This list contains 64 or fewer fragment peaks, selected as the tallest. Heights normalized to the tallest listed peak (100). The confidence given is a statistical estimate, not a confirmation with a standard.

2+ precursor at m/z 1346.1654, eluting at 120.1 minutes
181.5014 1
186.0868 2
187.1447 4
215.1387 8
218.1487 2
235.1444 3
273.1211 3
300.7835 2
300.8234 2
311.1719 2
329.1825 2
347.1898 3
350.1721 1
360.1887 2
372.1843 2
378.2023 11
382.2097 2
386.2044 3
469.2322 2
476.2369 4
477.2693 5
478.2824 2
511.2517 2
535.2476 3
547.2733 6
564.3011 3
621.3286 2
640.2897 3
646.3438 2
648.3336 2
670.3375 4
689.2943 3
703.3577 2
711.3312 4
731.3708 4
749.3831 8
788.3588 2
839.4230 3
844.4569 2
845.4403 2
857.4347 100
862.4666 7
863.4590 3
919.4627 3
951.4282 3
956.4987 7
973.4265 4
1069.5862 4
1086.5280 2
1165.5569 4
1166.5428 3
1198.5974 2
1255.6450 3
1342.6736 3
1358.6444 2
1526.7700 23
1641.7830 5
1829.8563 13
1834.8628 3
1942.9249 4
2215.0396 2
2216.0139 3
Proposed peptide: TIYVSGQIGMDPSSGQ[Deamidated]LVPGGVAEEAK - high, 98%
Modifications: deamidation on Q16; Formula: C116H187N29O42S; Calculated monoisotopic mass: 2690.3109 Da; Precursor mass error: +2.0 ppm; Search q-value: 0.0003; Precursor neutral mass: 2690.316 Da; Order not shown by the fragments: T1-I2, G9-M10, P12-S13, G15-Q16, P19-G20, A26-K27
What each peak is: 186.0868 [internal GQ]; 187.1447 [a2]; 215.1387 [b2]; 218.1487 [y2]; 273.1211 [internal SGQ]; 311.1719 [internal VPGG]; 329.1825 [y3-H2O]; 347.1898 [y3]; 350.1721 [internal YVS]; 360.1887 [b3-H2O]; 372.1843 [internal VSGQ]; 378.2023 [b3]; 382.2097 [internal PGGVA]; 386.2044 [internal SGQI]; 476.2369 [y4]; 477.2693 [b4]; 511.2517 [internal PGGVAE]; 547.2733 [y5]; 564.3011 [b5]; 621.3286 [b6]; 646.3438 [y6]; 703.3577 [y7]; 731.3708 [b7-H2O]; 749.3831 [b7]; 839.4230 [y9-H2O]; 844.4569 [b8-H2O]; 845.4403 [b8-NH3]; 857.4347 [y9]; 862.4666 [b8]; 956.4987 [y10]; 1069.5862 [y11]; 1165.5569 [b11]; 1255.6450 [y13]; 1342.6736 [y14]; 1526.7700 [y16]; 1641.7830 [y17]; 1829.8563 [y19]; 1834.8628 [b18]; 1942.9249 [y20]; 2215.0396 [y23]

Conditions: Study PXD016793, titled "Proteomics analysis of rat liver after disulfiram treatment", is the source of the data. Taxonomy: Rattus norvegicus. Conditions of this sample: strain: Sprague-Dawley; material: liver; treatment: none (standard diet alone); dose: 0 mg/kg body weight; medium: standard diet; time: 12 weeks. Proteins were cut into peptides with trypsin. Fragmentation by HCD; spectra measured on Q Exactive.